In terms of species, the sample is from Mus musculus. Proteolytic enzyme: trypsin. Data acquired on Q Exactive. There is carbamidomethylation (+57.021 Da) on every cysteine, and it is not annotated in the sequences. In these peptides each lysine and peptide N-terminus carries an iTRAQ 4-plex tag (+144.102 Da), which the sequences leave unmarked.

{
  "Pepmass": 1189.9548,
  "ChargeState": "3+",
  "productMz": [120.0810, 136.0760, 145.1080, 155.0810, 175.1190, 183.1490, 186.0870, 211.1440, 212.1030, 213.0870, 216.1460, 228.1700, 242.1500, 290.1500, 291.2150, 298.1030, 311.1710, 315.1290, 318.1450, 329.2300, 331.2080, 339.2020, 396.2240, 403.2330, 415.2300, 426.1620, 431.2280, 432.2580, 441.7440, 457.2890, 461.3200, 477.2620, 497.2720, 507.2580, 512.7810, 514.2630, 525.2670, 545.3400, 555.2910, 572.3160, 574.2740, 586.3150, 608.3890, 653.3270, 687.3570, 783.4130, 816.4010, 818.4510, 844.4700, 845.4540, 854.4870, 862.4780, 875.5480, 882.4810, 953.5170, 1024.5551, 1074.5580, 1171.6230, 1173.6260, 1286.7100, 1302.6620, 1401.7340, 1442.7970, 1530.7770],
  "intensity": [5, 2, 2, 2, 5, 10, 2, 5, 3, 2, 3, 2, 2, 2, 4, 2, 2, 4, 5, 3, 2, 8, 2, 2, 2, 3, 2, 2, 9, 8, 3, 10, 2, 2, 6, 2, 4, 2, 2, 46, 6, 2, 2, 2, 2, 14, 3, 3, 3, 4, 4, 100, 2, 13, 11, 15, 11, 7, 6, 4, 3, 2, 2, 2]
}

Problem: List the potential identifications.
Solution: ALQDPNVAAFMVEPIQGEAGVIVPDPGYLTGVR (prob. 99%)

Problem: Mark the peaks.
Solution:
ion	m/z
imm. F	120.08
imm. Y	136.08
tag ion	145.11
internal PG	155.08
y1	175.12
internal PI-CO	183.15
internal QG	186.09
internal PI	211.14
internal PN	212.10
internal DP	213.09
b1	216.15
internal LQ	242.15
internal AAF	290.15
internal PNV	311.17
internal QGE	315.13
internal PGY	318.15
b2	329.23
y3	331.21
internal PIQ	339.20
internal PIQG	396.22
y4-NH3	415.23
internal PGYL	431.23
y4	432.26
b3	457.29
internal PIQGE	525.27
y5	545.34
b4-NH3	555.29
b4	572.32
b6	783.41
y8-H2O	844.47
y8-NH3	845.45
a7	854.49
y8	862.48
b7	882.48
b8	953.52
b9	1024.56
y10	1074.56
b10	1171.62
y11	1173.63
y12	1286.71
b11	1302.66
b12	1401.73
y14	1442.80
b13	1530.78

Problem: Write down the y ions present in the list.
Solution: y1, y3, y4, y5, y8, y10, y11, y12 and y14.